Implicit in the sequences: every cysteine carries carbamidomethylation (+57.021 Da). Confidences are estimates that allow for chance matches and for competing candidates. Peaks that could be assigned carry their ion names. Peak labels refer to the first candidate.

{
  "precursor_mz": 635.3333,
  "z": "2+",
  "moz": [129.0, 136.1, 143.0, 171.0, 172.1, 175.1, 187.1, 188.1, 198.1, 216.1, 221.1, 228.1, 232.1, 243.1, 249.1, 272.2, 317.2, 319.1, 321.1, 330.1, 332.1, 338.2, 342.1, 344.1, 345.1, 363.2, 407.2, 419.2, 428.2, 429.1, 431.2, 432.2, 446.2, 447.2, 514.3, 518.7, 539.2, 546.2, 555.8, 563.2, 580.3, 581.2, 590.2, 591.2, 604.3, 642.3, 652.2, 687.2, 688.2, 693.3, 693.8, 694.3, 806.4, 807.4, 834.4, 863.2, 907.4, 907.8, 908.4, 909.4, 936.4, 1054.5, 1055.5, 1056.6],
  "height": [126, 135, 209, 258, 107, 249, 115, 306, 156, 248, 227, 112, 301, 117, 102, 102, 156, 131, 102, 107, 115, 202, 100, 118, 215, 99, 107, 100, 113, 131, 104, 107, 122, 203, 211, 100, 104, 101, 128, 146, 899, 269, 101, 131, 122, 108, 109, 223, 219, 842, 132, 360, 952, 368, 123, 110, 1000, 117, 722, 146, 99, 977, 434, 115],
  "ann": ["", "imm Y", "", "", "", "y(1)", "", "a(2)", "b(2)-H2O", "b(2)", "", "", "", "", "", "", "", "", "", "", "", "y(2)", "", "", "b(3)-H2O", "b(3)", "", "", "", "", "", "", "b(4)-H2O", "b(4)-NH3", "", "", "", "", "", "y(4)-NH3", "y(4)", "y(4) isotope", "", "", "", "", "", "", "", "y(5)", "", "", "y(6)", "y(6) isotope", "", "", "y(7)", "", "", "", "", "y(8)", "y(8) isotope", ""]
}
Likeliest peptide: NTFTLINQYR
Conf.: high, 99%
Alternatives: none
Chemical formula: C57H88N16O17; Theoretical neutral mass: 1268.6513 Da; Mass error: +0.6 ppm; Backbone bonds with an ion: 7 of 9; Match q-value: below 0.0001; Protein match: Allergen V5/Tpx-1 related (Tery_4341, Q10WP1); Protein positions: 60-69; Neutral mass: 1268.652 Da; Stretches of unproven order: N1-T2, N7-Q8

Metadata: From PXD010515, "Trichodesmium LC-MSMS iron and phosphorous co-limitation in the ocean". The sample under study is from Trichodesmium erythraeum IMS101. Recorded for this sample: strain: IMS101. Protease: trypsin. Measured on Orbitrap Fusion. MS2 resolution: low (0.5 m/z tolerance).